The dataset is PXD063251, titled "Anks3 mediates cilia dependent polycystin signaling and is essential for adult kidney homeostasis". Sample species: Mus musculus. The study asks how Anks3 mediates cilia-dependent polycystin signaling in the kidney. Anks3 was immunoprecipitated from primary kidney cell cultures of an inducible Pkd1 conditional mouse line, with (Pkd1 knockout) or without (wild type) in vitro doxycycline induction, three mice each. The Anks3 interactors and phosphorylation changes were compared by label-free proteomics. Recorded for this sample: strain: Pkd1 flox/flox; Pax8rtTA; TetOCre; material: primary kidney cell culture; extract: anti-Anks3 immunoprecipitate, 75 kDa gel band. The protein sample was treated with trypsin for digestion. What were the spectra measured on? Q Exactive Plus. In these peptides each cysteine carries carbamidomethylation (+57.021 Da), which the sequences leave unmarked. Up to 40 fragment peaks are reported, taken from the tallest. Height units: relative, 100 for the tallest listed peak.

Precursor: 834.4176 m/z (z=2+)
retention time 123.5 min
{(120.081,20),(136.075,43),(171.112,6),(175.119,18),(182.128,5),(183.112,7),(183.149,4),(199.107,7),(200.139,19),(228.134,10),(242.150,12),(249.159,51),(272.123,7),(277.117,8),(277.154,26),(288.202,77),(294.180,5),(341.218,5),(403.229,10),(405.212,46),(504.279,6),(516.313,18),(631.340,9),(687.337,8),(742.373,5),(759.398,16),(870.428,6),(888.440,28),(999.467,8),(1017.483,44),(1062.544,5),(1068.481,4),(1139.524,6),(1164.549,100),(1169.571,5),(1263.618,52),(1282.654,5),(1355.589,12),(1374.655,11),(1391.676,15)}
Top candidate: YLQVFEEQDIDLR
Reliability: very high
Modifications: none
Elemental formula: C75H114N18O25
Precursor mass error: +0.2 ppm
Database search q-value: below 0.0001
Residues whose order the peaks leave open: Y1-L2
Fragment annotation: 175.119 is y1, 288.202 is y2, 403.229 is y3, 516.313 is y4, 631.340 is y5, 759.398 is y6, 888.440 is y7, 1017.483 is y8, 1164.549 is y9, 1263.618 is y10, 1391.676 is y11, 277.154 is b2, 405.212 is b3, 504.279 is b4, 742.373 is y6-17, 870.428 is y7-18, 999.467 is y8-18, 1374.655 is y11-17, 687.337 is y11-18^2, 249.159 is a2, 200.139 is int. QV-28, 228.134 is int. QV, 242.150 is int. LQ, 277.117 is int. FE, 341.218 is int. LQV, 120.081 is imm(F), 136.075 is imm(Y)